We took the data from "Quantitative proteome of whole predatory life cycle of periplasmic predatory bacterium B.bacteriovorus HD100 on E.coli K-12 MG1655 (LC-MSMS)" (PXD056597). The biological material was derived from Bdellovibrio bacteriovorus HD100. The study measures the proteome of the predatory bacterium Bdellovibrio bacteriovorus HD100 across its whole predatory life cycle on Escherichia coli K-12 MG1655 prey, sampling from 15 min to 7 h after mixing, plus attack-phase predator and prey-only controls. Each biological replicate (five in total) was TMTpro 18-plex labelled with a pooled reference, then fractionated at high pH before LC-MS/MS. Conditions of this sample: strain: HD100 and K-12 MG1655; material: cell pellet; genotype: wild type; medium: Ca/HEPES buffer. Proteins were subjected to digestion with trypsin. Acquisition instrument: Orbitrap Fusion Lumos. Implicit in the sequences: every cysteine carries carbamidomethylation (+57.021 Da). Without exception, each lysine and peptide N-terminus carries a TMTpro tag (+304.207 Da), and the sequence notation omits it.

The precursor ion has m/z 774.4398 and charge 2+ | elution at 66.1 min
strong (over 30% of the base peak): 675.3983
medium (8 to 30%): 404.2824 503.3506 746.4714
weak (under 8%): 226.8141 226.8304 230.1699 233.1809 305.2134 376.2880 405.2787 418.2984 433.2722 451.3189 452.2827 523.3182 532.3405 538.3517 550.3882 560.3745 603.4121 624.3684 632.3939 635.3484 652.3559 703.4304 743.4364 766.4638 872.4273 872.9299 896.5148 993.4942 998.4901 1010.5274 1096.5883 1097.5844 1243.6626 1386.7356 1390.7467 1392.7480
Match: FAEPFNSK - fairly high
Formula: C60[13C]14H112N12[15N]4O19 | Error: +0.6 ppm | Bond coverage: 5 of 7 | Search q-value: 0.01 | Source protein: Adventurous gliding motility protein U (agmU, Q6MPL7) | Taxon: Bdellovibrio bacteriovorus | Order taken from the database: P4-N6
Marked peaks:
451.3189	y1
538.3517	y2
896.5148	y5
1096.5883	y7
452.2827	b1
523.3182	b2
652.3559	b3
1010.5274	b6
993.4942	b6-17
624.3684	a3
305.2134	cleaved tag